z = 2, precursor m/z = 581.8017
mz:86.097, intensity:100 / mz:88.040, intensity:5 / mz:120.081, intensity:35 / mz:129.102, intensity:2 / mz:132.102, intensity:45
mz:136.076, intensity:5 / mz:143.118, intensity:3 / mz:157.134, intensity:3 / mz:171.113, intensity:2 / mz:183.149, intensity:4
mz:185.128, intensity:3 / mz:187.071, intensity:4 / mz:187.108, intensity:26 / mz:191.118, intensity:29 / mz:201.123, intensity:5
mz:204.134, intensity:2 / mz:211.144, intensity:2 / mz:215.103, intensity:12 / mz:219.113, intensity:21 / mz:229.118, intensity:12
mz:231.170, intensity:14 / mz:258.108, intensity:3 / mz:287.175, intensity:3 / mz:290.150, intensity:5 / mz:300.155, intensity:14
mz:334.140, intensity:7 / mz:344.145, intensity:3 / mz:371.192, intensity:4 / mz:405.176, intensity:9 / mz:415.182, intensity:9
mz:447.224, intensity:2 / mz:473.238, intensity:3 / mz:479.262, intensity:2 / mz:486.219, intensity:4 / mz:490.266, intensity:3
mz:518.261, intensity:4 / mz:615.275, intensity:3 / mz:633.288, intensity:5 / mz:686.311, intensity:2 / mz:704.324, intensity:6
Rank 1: AFADLN(deam)AIDVL
P(correct): 99%
Mods: deamidation on N6; Precursor mass error: -2.5 ppm; Matched intensity: 91%; Bond coverage: 8 of 10; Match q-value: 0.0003; Protein: Fructose-bisphosphate aldolase (fbaA, B6EMW3)
Matched peaks: immonium L/I at 86.097, immonium D at 88.040, immonium F at 120.081, y1 at 132.102, int AI-28 at 157.134, int AI at 185.128, int AD at 187.071, int DV-28 at 187.108, a2 at 191.118, int DL-28 at 201.123, int DV at 215.103, b2 at 219.113, int DL at 229.118, y2 at 231.170, b3 at 290.150, int ADL at 300.155, int FAD at 334.140, int DLN(deam) at 344.145, b4 at 405.176, int ADLN(deam) at 415.182, int FADL at 447.224, a5 at 490.266, b5 at 518.261, b6-18 at 615.275, b6 at 633.288, b7-18 at 686.311, b7 at 704.324

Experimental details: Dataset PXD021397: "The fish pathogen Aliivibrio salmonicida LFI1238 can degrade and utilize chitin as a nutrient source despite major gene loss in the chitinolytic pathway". organism=Aliivibrio salmonicida LFI1238. Cultures in minimal medium with 1% beta-chitin harvested at mid-exponential phase; supernatant, pellet and chitin-bound fractions; BugBuster lysis, TCA precipitation, short SDS-gel cleanup, in-gel trypsin digestion, C18 ZipTip; label-free LC-MS/MS on Q Exactive. Sample conditions: strain: LFI1238; medium: minimal medium with 1% beta-chitin as sole carbon source; time: mid-exponential phase. Proteins were subjected to digestion with trypsin. The instrument was Q Exactive, and the fragmentation method was HCD.